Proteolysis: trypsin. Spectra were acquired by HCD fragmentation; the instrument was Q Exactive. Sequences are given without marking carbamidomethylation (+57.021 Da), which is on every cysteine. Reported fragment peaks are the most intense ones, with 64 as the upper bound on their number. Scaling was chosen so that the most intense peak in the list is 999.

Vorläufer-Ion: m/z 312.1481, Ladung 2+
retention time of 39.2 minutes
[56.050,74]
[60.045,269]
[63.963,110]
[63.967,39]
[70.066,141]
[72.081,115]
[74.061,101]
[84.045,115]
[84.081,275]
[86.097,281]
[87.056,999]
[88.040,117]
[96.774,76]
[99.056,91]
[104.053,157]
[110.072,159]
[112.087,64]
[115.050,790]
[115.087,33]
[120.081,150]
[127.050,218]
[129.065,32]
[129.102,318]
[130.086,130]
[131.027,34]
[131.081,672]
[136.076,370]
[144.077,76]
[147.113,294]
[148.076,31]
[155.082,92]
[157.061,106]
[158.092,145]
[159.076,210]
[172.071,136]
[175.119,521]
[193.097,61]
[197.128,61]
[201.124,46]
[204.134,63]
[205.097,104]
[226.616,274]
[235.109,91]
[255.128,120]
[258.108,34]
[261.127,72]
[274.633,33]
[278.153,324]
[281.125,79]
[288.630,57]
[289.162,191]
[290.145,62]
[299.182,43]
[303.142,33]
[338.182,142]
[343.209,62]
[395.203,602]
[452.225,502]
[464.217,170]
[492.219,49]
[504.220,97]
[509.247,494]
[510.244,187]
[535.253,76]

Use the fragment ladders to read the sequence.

The precursor, m/z 312.1481 with charge state 2+, has neutral mass 622.282 Da.

y series read C-terminus first; origin at water plus a proton (19.018):
y1 175.119: +156.101 = R
y2 338.182: +163.063 = Y
y3 395.203: +57.021 = G
y4 452.225: +57.022 = G
y5 509.247: +57.022 = G
Intact peptide (MH+) less the final y ion: 114.04 = maybe N, or G + G

Beginning at a proton (1.007), read the b ions from the N-terminus:
b? 115.050: +114.043 = maybe N, or G + G
b? 172.071: +57.021 = G

So far the sequence reads {114.043}GGGYR, with masses in place of the unread parts.

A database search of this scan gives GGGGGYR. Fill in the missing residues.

114.043 Da is GG, whose residues add up to 114.043.
Peptide mass: 622.282 Da (calculated).

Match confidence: very strong, 98%
Ions assigned: 87.06 a2, 115.05 b2, 395.20 y3, 175.12 y1, 452.23 y4, 509.25 y5, 136.08 imm(Y), 226.62 y4++, 158.09 y1-NH3, 338.18 y2, 172.07 b3, 255.13 y5++, 144.08 a3, 112.09 imm(R-NH3), 492.22 y5-NH3, 303.14 p-H2O++